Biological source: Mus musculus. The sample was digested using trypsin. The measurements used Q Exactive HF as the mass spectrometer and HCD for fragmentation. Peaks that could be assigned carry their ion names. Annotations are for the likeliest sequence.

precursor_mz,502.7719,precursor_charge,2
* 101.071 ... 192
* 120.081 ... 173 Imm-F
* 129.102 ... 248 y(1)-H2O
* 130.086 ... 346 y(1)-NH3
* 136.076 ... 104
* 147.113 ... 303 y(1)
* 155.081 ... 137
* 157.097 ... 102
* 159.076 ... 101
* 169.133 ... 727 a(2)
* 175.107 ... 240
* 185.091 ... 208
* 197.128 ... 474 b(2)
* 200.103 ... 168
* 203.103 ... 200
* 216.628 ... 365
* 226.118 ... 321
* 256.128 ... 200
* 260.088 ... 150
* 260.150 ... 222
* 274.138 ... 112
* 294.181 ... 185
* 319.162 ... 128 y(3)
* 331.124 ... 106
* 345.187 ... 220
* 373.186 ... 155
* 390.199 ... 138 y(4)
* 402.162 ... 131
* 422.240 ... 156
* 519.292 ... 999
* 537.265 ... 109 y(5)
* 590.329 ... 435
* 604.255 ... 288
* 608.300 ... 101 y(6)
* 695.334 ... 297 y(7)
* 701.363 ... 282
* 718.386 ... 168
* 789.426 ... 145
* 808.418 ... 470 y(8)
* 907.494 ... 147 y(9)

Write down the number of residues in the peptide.
A total of 10 residues.

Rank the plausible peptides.
1) PVISAFAGDK: almost certain

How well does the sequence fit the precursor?
The error is -4.6 ppm relative to the theoretical m/z of 502.7742.

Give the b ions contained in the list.
b2.

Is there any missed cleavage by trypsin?
No missed sites.

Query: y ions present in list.
y1, y3, y4, y5, y6, y7, y8 and y9.